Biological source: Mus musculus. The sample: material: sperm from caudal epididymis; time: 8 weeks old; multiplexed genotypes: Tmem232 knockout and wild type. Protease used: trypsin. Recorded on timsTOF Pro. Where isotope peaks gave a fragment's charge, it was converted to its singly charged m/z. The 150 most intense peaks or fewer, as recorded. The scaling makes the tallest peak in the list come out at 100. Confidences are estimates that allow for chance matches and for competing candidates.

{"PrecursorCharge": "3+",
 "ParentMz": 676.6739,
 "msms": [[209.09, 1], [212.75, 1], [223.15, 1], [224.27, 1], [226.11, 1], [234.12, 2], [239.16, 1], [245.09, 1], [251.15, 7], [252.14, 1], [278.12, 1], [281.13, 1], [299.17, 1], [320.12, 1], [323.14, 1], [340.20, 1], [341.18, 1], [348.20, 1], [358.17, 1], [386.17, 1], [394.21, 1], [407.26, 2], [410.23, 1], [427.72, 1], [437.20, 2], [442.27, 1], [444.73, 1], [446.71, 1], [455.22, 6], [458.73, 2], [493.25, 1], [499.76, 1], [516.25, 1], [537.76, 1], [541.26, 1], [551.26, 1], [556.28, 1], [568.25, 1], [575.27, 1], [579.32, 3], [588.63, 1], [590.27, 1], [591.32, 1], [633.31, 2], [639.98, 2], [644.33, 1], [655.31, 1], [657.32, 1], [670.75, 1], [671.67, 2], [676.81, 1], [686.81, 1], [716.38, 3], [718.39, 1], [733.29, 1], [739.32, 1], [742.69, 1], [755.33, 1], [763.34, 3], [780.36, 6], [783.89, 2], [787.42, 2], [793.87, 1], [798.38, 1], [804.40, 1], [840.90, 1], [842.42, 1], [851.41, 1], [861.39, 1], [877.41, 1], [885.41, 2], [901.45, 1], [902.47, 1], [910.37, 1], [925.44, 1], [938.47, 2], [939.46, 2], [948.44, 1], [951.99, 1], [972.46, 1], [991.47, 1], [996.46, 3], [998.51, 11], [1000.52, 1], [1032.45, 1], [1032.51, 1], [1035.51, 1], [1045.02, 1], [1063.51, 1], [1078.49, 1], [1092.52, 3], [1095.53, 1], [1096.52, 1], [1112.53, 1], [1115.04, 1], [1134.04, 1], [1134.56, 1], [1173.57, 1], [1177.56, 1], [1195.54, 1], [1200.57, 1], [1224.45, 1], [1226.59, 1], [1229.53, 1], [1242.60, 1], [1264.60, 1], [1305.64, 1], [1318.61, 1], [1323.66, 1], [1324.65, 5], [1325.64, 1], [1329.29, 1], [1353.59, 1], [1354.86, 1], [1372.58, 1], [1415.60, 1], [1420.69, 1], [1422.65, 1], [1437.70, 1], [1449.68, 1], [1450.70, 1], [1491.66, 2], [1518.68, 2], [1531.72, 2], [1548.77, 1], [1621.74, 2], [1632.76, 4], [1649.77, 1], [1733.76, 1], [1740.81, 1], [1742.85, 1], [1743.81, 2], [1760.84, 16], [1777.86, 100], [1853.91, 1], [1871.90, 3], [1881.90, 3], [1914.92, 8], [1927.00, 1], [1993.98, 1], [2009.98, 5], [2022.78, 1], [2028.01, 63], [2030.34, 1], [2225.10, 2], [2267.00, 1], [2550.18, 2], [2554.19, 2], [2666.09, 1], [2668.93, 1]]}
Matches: {"LHPDKNPNNPNAHGDFLK": "99%"}
Chemical formula: C89H134N28O27; Calculated monoisotopic mass: 2026.9973 Da; Backbone bonds with an ion: 14 of 17; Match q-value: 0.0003; From protein: DnaJ homolog subfamily C member 10 (Dnajc10, Q9DC23); Organism: Mus musculus; Observed mass: 2027.000 Da
Matched peaks:
- 223.15: a2
- 251.15: b2
- 320.12: internal-GDF
- 341.18: internal-PDK
- 348.20: b3
- 358.17: internal-DKN
- 394.21: y7 2+
- 407.26: y3
- 455.22: internal-PDKN
- 458.73: b8 2+
- 499.76: y9 2+
- 579.32: y5
- 591.32: b5
- 716.38: y6
- 787.42: y7
- 840.90: y15 2+
- 901.45: y8
- 998.51: y9
- 1095.53: y10-NH3
- 1112.53: y10
- 1226.59: y11
- 1305.64: y12-H2O
- 1323.66: y12
- 1420.69: y13-NH3
- 1437.70: y13
- 1449.68: b13
- 1548.77: y14-NH3
- 1621.74: b15
- 1760.84: y16-NH3
- 1777.86: y16
- 1853.91: a17
- 1881.90: b17
- 1914.92: y17
- 2028.01: precursor